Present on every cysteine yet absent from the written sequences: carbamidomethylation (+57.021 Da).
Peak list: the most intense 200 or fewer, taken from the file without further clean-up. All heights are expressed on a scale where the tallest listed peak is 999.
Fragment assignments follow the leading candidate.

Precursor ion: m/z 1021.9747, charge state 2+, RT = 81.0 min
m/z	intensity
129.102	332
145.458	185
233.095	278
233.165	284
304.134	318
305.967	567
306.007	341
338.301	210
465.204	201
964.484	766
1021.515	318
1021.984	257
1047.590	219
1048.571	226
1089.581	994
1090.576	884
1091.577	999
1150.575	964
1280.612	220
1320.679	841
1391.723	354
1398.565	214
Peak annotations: y9 = 964.484; y11 = 1150.575; y13 = 1320.679; y14 = 1391.723; b2 = 233.095; b3 = 304.134; y1-H2O = 129.102
Best hit: TMACGMAGLSVCADSLSAIK - 90%
Modifications: only the fixed ones
Formula: C82H143N23O29S4
Precursor error: +2.1 ppm
Matched intensity: 39%
Protein: Formate acetyltransferase (plfB, Q189V5)
Organism: Clostridioides difficile
Neutral mass: 2041.935 Da
Order not fixed by the main ion series: T1-M2, C4-M6, G8-L9, S10-V11, C12-K20

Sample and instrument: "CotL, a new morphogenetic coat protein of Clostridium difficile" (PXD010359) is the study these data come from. This one is from Clostridioides difficile 630. Sample conditions: strain: 630; material: spores; extract: total spore proteins, urea 8 M. The proteins were cleaved with trypsin. Instrument: Q Exactive HF (fragmentation by HCD).